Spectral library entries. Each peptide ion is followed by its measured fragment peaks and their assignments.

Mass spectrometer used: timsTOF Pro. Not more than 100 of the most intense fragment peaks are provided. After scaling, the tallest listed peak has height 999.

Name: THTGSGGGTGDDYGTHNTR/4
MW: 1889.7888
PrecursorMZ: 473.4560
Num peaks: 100
234.615 124
251.112 111
294.624 125
295.172 113
306.122 116
328.137 107 b8++
343.170 303 y6++
356.165 146
373.180 164 y3-NH3
385.855 283
390.209 460 y3
399.160 108
412.848 111 y11+++
416.191 103 y7-NH3++
433.207 106
440.186 198
445.858 119
448.198 129
448.880 177
450.684 106
452.510 112
453.196 118
453.219 118
459.866 104
461.247 205
461.717 109
462.546 302
464.697 120 b11++
464.731 189
465.244 132
465.739 229
465.851 139
466.203 267 b5-H2O
466.222 126
467.929 130
468.220 242
471.242 122
476.269 185
479.217 116
482.216 206 y8++
493.204 184
495.765 196
505.861 116
510.242 164 y4-NH3
513.244 190 a6
513.725 129
517.714 113
519.215 157
522.752 145
523.227 127 b6-H2O
525.708 105
527.266 428 y4
529.724 145
530.224 172
534.714 229
539.727 339 y9++
540.216 135
541.234 192 b6
543.725 177
545.278 107
546.302 106
547.239 113
553.278 500
554.224 125
554.706 104
558.239 154
559.239 238 y10-H2O++
560.341 122
563.727 140
564.225 202
568.240 433 y10++
568.749 290
574.305 106
584.268 227
587.274 241
591.299 247
595.319 123
604.267 175
608.791 127
609.288 156
610.254 130 y11-NH3++
614.778 131
617.800 999
623.841 249
628.313 325 y5
636.272 106
638.271 186 y12-H2O++
655.278 376 b8
667.327 175 y6-H2O
673.312 432
675.770 107
685.339 955 y6
687.310 164
691.273 129
695.295 168 y14-H2O++
695.327 263
726.832 104
748.296 148
805.318 232
848.401 334 y7
Match confidence: near certain

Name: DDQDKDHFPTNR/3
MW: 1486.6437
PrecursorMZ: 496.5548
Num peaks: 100
244.133 15 y4++
272.137 14 y2-NH3
285.134 12 internal-HF
289.163 11 y2
306.069 12
344.132 15
347.642 26
357.157 16
359.119 26 b3
363.172 15
370.157 19
373.183 21 y3-NH3
381.187 26 internal-KDH
386.198 37 y6++
390.209 73 y3
396.638 13
396.653 26
399.524 18
400.192 18
403.166 11
405.154 37
412.172 17
413.671 188
414.196 43
419.162 14
419.868 13 y10+++
427.665 123 b7++
429.691 26
443.234 27
443.710 39 y7++
446.863 16
447.692 12
452.540 15
452.868 13
453.212 22
458.210 35 y11+++
468.217 24
469.211 33
469.252 47 y4-H2O
470.190 37
470.238 59 y4-NH3
478.698 14
479.193 13
484.549 17
487.203 99
487.262 999 y4
490.552 31 prec-H2O+++
490.883 52 prec-NH3+++
492.689 17 b8-NH3++
501.199 73 b8++
507.759 33 y8++
549.249 17
552.581 11
556.754 12 y9-NH3++
556.768 19
565.271 85 y9++
565.324 12
570.263 21
579.253 34
584.236 26 b5-H2O
585.219 12 b5-NH3
596.278 35
598.278 14
602.239 26 b5
607.252 31
609.252 13
611.784 16
612.228 19
612.285 28
617.308 18 y5-NH3
619.266 16
620.294 29 y10-H2O++
620.790 100 y10-NH3++
621.296 112 y10-NH3++ M+1
624.273 13
629.303 33 y10++
634.292 18
634.330 158 y5
635.349 14
644.287 19
669.306 12
674.770 13
681.251 12
684.301 18
687.812 14
691.804 15
699.260 17 b6-H2O
717.268 85 b6
722.275 16
726.307 11
739.295 18
754.309 40
771.386 31 y6
809.306 12
826.328 39 a7
827.334 40 a7 M+1
836.318 29 b7-H2O
837.311 20
854.325 122 b7
858.369 12
Match confidence: near certain

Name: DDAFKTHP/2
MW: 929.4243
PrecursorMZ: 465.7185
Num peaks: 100
231.061 735 b2
239.110 234
253.127 493 y2
253.647 199
254.166 173
274.103 233 a3
297.156 265
302.098 790 b3
312.174 179
315.176 167 y5++
321.197 218
322.188 166
323.178 154
324.159 151
331.186 186
338.136 205
342.195 188
349.200 186
350.690 157 y6++
354.174 276 y3
357.202 228
359.190 200
364.161 253
367.204 190
369.172 194
382.211 145
385.214 293
393.216 290
394.188 271
408.197 195
408.686 217
416.205 146
416.976 171
428.394 178
431.234 226
438.734 146
439.233 197
446.244 166
447.214 226
447.743 234
448.238 241
452.584 170
476.272 149
482.273 999 y4
483.266 372
486.280 649
496.261 143
497.943 203
499.254 181
509.958 225
514.280 575 internal-FKTH
515.254 163
515.271 145
527.273 178
532.286 246
537.271 146
539.307 159
541.204 149
541.284 226
544.278 148
557.316 642
559.319 741
566.291 173
567.298 272
571.295 209
572.320 211
574.298 144
577.261 187 b5
579.313 218
579.960 169
583.320 248
584.314 659
585.306 944
585.329 155
587.982 146
594.294 791
596.288 147
611.368 155
627.323 173
627.343 164
629.338 999 y5
629.371 317
630.008 222
636.377 209
654.335 168
660.294 170 b6-H2O
661.299 248
672.340 171
677.376 209
678.307 629 b6
682.392 159
683.380 185
700.373 635 y6
709.321 242
766.350 438
770.368 158
784.428 145
787.373 348 a7
806.921 180
815.372 308 b7
Match confidence: near certain

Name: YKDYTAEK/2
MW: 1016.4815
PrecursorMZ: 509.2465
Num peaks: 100
219.148 51
240.133 54
241.118 111
251.102 90
264.166 72 a2
269.114 59
275.153 88
275.205 59
283.634 61
290.111 74
292.162 49 b2
302.133 52 internal-TAE
309.192 57
319.135 74
336.119 46
344.714 80
347.189 92 y3
351.149 68
359.155 74
362.132 68 internal-DYT-H2O
366.128 64
370.183 68
373.172 76
373.206 57
379.710 53
380.144 103 internal-DYT
382.151 84
400.187 62
402.211 45
407.195 74 b3
412.200 50
413.209 91
416.190 48
421.176 64
422.251 46
423.197 72
426.173 44
427.716 355 y7++
428.212 65
430.240 57
433.171 103
448.243 76 y4
451.184 48 internal-DYTA
464.178 70
465.719 64
467.226 55
478.778 80
491.212 94
491.251 56
492.728 57
497.595 70
501.253 52
503.263 68
522.321 52
544.233 82
544.266 61
546.746 73
547.297 76
559.270 49
562.314 80
567.343 44
570.359 60
572.305 44
573.294 66
579.283 46
584.338 44
587.304 62
605.311 58
611.302 87 y5
615.309 48
616.307 121
617.298 46
620.820 56
623.634 111
629.325 109
630.319 109
631.348 97
634.296 55
653.302 66 b5-H2O
659.396 73
664.294 48
665.282 66
670.756 52
691.296 49
701.674 84
708.316 105 y6-H2O
709.335 60
711.944 44
724.432 49
726.331 999 y6
736.312 50
743.345 58
757.379 63
757.422 89
764.434 55
784.427 47
785.409 50
787.920 61
854.426 180 y7
860.423 45
Match confidence: near certain